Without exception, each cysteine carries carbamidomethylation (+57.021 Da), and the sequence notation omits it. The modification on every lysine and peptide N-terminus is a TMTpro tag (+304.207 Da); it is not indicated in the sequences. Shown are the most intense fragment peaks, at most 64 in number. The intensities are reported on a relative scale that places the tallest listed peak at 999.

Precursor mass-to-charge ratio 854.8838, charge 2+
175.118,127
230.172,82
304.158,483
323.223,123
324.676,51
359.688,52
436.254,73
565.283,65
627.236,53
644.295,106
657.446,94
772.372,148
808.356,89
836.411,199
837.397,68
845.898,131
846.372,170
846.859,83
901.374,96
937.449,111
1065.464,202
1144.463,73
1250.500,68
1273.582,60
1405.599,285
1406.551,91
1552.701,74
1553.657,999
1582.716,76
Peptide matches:
1. MENEEQPQDER | 0.99
Chemical formula: C62[13C]7H110N18[15N]2O28S | Precursor mass error: -9.6 ppm | Protein match: Transcription elongation factor A protein-like 4 (TCEAL4, Q96EI5)
Fragment matches:
175.118,127 = y1
230.172,82 = none
304.158,483 = y2
323.223,123 = none
324.676,51 = none
359.688,52 = none
436.254,73 = b1
565.283,65 = b2
627.236,53 = none
644.295,106 = y5
657.446,94 = none
772.372,148 = y6
808.356,89 = none
836.411,199 = none
837.397,68 = none
845.898,131 = precursor-H2O++
846.372,170 = precursor-NH3++
846.859,83 = none
901.374,96 = none
937.449,111 = none
1065.464,202 = b6
1144.463,73 = y9
1250.500,68 = none
1273.582,60 = b8-NH3
1405.599,285 = b9
1406.551,91 = none
1552.701,74 = none
1553.657,999 = none
1582.716,76 = none

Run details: Species listed for the study: Homo sapiens and Bos taurus. The proteins had been digested by trypsin. The fragmentation method was HCD, and the measurements were made on Orbitrap Ascend.